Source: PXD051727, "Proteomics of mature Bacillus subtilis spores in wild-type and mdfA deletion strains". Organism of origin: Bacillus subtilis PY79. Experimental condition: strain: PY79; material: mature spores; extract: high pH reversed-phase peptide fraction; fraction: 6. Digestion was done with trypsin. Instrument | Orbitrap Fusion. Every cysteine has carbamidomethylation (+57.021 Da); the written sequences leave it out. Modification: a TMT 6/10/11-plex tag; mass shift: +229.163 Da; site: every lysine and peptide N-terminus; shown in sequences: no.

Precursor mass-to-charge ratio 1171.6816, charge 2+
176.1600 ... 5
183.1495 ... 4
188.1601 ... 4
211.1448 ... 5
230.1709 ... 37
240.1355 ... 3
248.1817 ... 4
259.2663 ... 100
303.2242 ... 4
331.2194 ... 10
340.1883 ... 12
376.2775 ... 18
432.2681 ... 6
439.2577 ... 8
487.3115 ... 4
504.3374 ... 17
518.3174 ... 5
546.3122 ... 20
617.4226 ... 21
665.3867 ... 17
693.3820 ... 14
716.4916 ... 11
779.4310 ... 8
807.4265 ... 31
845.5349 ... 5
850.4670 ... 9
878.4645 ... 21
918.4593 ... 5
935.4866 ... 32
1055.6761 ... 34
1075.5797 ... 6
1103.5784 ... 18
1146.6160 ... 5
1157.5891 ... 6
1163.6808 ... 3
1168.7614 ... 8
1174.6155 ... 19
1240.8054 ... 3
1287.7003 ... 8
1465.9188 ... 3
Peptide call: TTNFNAGPAALPLEVLQK (0.99)
Modified residues: only the fixed ones | Formula: C101[13C]8H178N24[15N]2O30 | Error: +3.2 ppm | Matched intensity: 78% | Backbone bonds with an ion: 15 of 17 | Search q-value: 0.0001 | Organism: Bacillus subtilis | Observed mass: 2341.349 Da | Stretches of unproven order: P8-A9, P12-L13
Peaks accounted for: 376.2775 -> y1, 504.3374 -> y2, 617.4226 -> y3, 716.4916 -> y4, 845.5349 -> y5, 1055.6761 -> y7, 1168.7614 -> y8, 331.2194 -> b1, 432.2681 -> b2, 546.3122 -> b3, 693.3820 -> b4, 807.4265 -> b5, 878.4645 -> b6, 935.4866 -> b7, 1103.5784 -> b9, 1174.6155 -> b10, 1287.7003 -> b11, 487.3115 -> y2-NH3, 918.4593 -> b7-NH3, 1157.5891 -> b10-NH3, 303.2242 -> a1, 518.3174 -> a3, 665.3867 -> a4, 779.4310 -> a5, 850.4670 -> a6, 1075.5797 -> a9, 1146.6160 -> a10, 183.1495 -> internal-LP-CO, 211.1448 -> internal-LP, 240.1355 -> internal-PAA, 340.1883 -> internal-PLE, 439.2577 -> internal-PLEV, 230.1709 -> whole tag